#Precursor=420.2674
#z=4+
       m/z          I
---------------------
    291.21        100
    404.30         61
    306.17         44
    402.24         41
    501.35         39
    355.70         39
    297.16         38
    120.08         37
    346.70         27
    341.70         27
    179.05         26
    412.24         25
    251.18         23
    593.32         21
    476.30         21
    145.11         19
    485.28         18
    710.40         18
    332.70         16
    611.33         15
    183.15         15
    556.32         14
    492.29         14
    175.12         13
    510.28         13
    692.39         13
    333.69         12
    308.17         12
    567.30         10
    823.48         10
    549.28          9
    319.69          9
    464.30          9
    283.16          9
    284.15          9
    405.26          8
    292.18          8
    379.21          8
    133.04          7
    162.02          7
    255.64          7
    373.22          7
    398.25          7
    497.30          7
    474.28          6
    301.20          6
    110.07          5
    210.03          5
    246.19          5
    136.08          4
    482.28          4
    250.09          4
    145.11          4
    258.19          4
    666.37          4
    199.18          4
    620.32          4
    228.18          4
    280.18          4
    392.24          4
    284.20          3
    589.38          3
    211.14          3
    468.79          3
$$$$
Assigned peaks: {"y1": 291.21, "y2": 404.30, "b4++": 306.17, "y3": 501.35, "b5++": 355.70, "b4-H2O++": 297.16, "b5-H2O++": 346.70, "b6++": 412.24, "y3++": 251.18, "b4-H2O": 593.32, "tag ion": 145.11, "b5": 710.40, "b4": 611.33, "int LP-CO": 183.15, "b3": 510.28, "b5-H2O": 692.39, "b6": 823.48, "b3++": 255.64, "b2": 373.22, "b8++": 497.30, "Imm-H": 110.07, "a3": 482.28, "b1": 258.19, "int LLG": 284.20, "int LP": 211.14, "b7++": 468.79}
Interpretation: [iTRAQ4plex]-IDHTVLLGALPLK[iTRAQ4plex] [very high, 99%]
Chemical formula: C73[13C]6H136N18[15N]2O19
Backbone bonds with an ion: 11 of 12
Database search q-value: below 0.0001
Neutral mass: 1677.040 Da
Order not fixed by the main ion series: A9-L10

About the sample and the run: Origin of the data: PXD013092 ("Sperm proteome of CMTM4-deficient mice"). The specimen is from Mus musculus. Sample conditions: material: sperm; itraq mix: Cmtm4 knockout and wild type. Proteins were proteolysed with trypsin. The instrument was Q Exactive.